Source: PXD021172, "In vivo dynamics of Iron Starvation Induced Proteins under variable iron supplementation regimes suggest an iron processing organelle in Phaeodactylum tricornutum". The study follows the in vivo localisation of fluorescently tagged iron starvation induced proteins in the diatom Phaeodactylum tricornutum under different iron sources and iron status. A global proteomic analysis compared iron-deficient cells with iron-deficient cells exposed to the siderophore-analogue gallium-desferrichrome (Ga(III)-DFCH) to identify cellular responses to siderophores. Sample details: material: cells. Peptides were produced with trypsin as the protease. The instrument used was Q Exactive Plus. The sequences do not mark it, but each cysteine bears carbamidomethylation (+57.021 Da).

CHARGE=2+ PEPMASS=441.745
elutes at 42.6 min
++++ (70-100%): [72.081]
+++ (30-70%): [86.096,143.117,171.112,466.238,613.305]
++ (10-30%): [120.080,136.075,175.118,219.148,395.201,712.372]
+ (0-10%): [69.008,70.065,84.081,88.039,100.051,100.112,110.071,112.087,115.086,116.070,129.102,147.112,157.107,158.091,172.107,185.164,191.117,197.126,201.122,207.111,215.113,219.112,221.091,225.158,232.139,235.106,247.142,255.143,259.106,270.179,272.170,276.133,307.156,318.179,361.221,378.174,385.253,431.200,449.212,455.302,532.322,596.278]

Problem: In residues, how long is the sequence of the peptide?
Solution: 8 residues.

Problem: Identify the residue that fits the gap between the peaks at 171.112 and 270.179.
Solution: Spacing 99.067 -> valine (V), residue mass 99.068.

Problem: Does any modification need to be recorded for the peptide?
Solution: Negative.

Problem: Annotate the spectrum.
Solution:
y(1) +R: 175.118
y(2) +G: 232.139
y(3) +Y: 395.201
y(4) +A: 466.238
y(5) +F: 613.305
y(5)(2+): 307.156
y(6) +V: 712.372
b(2) +GL: 171.112
b(3) +V: 270.179
y(1)-H2O: 157.107
y(1)-NH3: 158.091
y(2)-NH3: 215.113
y(3)-NH3: 378.174
y(4)-NH3: 449.212
y(5)-NH3: 596.278
a(2): 143.117
internal-FA-CO: 191.117
internal-AY-CO: 207.111
internal-FA: 219.112
internal-VF-CO: 219.148
internal-YG: 221.091
internal-AY: 235.106
internal-VF: 247.142
internal-VFA: 318.179
Imm-V: 72.081
Imm-L/I: 86.096
Imm-R-NH3: 112.087
Imm-F: 120.080
Imm-Y: 136.075

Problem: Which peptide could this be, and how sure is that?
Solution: GLVFAYGR (99%)